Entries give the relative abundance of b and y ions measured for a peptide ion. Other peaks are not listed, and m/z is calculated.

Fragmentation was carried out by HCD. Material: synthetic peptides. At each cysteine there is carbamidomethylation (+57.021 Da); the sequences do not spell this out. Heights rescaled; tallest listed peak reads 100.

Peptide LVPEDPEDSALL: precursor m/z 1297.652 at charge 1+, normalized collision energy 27
1085.500|100 y10
744.377|38 y7
1053.474|14 b10
1166.558|13 b11
859.404|5 y8
982.436|4 b9
895.404|2 b8
780.377|2 b7
1184.568|2 y11
554.282|2 b5
651.335|1 b6
213.160|1 b2
439.255|1 b4
310.213|1 b3

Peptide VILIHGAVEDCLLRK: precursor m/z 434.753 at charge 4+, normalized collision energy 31
433.228|100 y11+++
649.338|93 y11++
580.808|57 y10++
508.617|31 y13+++
416.298|28 y3
345.210|28 y5++
470.922|22 y12+++
546.312|20 y14+++
529.382|20 y4
705.880|19 y12++
689.413|18 y5
804.440|17 y6
213.160|14 b2
402.723|11 y6++
933.482|11 y7
1160.609|10 y10
516.779|9 y8++
147.113|9 y1
303.214|8 y2
762.422|8 y13++
467.245|8 y7++
1032.551|7 y8
552.298|6 y9++
704.445|5 b7
1103.588|4 y9
265.195|2 y4++

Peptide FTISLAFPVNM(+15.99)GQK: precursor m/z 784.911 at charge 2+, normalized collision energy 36
789.392|100 y7
249.123|45 b2
936.461|37 y8
593.271|31 y5
1007.498|24 y9
332.193|17 y3
479.228|16 y4
449.239|10 b4
1207.614|9 y11
692.340|8 y6
147.113|7 y1
1120.582|7 y10
395.200|6 y7++
362.207|5 b3
275.171|4 y2
468.734|1 y8++

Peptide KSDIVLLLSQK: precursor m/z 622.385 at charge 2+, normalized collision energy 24
1115.667|100 y10
800.524|51 y7
701.456|42 y6
362.203|40 y3
588.372|33 y5
1028.635|33 y9
475.287|31 y4
769.482|29 b7
882.566|28 b8
543.314|27 b5
444.245|24 b4
331.161|24 b3
913.608|23 y8
656.398|23 b6
147.113|18 y1
1097.656|17 b10
216.134|16 b2
969.598|10 b9
275.171|8 y2
441.787|4 b8++
485.303|2 b9++
385.245|2 b7++

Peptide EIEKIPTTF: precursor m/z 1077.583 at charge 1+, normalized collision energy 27
613.356|100 b5
500.271|31 b4
465.234|14 y4
372.177|13 b3
578.318|9 y5
912.504|7 b8
811.456|4 b7
243.134|4 b2
706.413|4 y6
710.408|3 b6
835.456|2 y7
267.134|1 y2